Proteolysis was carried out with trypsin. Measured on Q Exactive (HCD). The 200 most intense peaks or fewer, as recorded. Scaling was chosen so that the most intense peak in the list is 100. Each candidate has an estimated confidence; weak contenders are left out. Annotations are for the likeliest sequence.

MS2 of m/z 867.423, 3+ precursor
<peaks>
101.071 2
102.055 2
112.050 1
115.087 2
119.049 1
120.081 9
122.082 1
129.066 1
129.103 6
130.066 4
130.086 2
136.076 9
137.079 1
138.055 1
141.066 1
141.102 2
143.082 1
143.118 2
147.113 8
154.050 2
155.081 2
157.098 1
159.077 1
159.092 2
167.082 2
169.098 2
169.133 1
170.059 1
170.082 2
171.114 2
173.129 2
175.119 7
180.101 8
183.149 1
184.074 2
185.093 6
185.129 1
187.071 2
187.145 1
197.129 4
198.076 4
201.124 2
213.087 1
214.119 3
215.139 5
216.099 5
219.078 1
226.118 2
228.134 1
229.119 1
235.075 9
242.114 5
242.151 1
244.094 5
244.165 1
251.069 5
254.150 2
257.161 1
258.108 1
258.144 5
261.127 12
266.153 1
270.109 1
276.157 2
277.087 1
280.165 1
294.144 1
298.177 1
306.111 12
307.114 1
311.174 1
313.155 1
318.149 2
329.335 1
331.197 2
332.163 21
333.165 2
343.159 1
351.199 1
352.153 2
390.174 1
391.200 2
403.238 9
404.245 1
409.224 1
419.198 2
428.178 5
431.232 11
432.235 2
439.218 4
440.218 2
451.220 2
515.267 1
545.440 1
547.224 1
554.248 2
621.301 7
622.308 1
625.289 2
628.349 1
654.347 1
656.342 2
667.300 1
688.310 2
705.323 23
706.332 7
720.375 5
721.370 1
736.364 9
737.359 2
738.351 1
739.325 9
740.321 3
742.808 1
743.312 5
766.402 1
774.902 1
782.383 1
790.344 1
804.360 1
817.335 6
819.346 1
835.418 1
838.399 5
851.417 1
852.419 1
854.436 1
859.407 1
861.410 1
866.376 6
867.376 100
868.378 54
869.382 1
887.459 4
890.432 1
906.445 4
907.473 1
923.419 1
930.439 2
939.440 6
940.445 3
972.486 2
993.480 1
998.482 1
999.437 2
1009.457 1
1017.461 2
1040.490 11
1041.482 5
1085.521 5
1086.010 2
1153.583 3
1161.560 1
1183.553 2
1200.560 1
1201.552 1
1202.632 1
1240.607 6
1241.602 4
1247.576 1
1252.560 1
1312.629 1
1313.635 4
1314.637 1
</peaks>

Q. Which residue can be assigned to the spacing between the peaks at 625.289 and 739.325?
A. Gap 114.036: asparagine (N), residue mass 114.043.

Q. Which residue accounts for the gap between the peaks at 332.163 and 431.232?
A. Difference 99.069, in line with valine (V) (residue mass 99.068).

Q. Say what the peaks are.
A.
m/z 332.163: b3
m/z 261.127: b2
m/z 1040.490: y9
m/z 431.232: b4
m/z 739.325: y6
m/z 403.238: a4
m/z 136.076: imm(Y)
m/z 147.113: y1
m/z 939.440: y8
m/z 1240.607: y11
m/z 129.103: y1-H2O
m/z 838.399: y7
m/z 428.178: internal-PGASD
m/z 1085.521: y20^2+
m/z 258.144: y2-H2O
m/z 216.099: internal-GAS
m/z 130.066: y2-NH3^2+
m/z 197.129: b2-CH4SO
m/z 439.218: y3
m/z 1241.602: y11 13C
m/z 940.445: y8 13C
m/z 1153.583: y10
m/z 102.055: imm(E)
m/z 226.118: internal-PGA
m/z 254.150: internal-VPG
m/z 276.157: y2
m/z 625.289: y5
m/z 318.149: internal-M(ox)AV
m/z 432.235: b4 13C
m/z 333.165: b3 13C
m/z 554.248: y4
m/z 130.086: y1-NH3
m/z 656.342: b7
m/z 440.218: y3 13C
m/z 1247.576: b12
m/z 861.410: p-H2O^3+
m/z 1161.560: y22-H2O^2+
m/z 628.349: a7
m/z 404.245: a4 13C
m/z 137.079: imm(Y) 13C

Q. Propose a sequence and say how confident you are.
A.
1. LM(ox)AVPGASDLM(ox)ELSLTTVNADYEK	0.99